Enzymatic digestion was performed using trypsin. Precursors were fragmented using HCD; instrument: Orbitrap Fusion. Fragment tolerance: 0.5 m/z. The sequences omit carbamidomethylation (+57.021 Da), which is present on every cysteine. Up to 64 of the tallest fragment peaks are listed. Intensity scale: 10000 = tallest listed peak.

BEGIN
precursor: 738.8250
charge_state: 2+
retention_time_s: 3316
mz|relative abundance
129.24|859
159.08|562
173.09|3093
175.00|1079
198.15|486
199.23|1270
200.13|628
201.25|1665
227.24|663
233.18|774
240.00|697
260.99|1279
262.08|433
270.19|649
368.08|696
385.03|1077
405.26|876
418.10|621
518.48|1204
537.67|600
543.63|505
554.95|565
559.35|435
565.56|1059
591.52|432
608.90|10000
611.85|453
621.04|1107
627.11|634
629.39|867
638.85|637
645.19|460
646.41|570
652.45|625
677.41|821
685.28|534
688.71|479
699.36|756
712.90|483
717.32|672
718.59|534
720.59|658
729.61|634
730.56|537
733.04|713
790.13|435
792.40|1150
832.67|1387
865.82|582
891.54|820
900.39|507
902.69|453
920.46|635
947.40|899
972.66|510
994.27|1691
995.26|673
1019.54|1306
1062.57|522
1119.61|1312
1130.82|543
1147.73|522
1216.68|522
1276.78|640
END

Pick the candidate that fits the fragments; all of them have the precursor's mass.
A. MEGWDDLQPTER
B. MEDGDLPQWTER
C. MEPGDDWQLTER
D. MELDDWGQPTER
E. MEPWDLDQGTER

Final answer: C, MEPGDDWQLTER. Matched b and y fragment ions: 5 for A, 6 for B, 12 for C, 6 for D and 6 for E.

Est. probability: 0.99
Interpreted peaks: y1+ +R at 175.00, y3+ +TE at 405.26, y4+ +L at 518.48, y5+ +Q at 646.41, y6+ +W at 832.67, y7+ +D at 947.40, y8+ +D at 1062.57, y9+ +G at 1119.61, y10+ +P at 1216.68, y10++ at 608.90, b2+ +ME at 260.99, b6+ at 645.19, y5-NH3+ at 629.39, b6-H2O+ at 627.11, a2+ at 233.18, imm W at 159.08